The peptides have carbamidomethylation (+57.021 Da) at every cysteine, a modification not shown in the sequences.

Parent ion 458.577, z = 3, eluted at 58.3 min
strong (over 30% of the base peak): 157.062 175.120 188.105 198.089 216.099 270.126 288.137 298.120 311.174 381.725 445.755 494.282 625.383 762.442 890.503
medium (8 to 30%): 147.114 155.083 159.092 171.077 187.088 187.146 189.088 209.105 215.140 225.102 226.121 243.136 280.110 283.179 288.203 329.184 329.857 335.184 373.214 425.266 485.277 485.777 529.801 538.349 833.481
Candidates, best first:
* EWAPGAHSLHLR (0.99)
Bonds covered: 10 of 11; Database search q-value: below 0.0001; Species: Bombyx mori; Precursor neutral mass: 1372.709 Da; Order not shown by the fragments: E1-W2
What each peak is:
155.083  PG internal
159.092  Imm-W
175.120  y1
209.105  AH internal
225.102  HS internal
226.121  APG internal
288.137  a2
288.203  y2
298.120  b2-H2O
329.857  y9^3
373.214  y6-NH3^2
381.725  y6^2
425.266  y3
445.755  y8^2
485.277  y9-H2O^2
494.282  y9^2
529.801  y10^2
538.349  y4
625.383  y5
762.442  y6
833.481  y7
890.503  y8

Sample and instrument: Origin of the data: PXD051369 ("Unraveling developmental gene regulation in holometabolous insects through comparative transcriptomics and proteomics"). The sample under study is from Bombyx mori. Proteins were cut into peptides with trypsin. Precursors were fragmented using HCD; instrument: Orbitrap Exploris 480.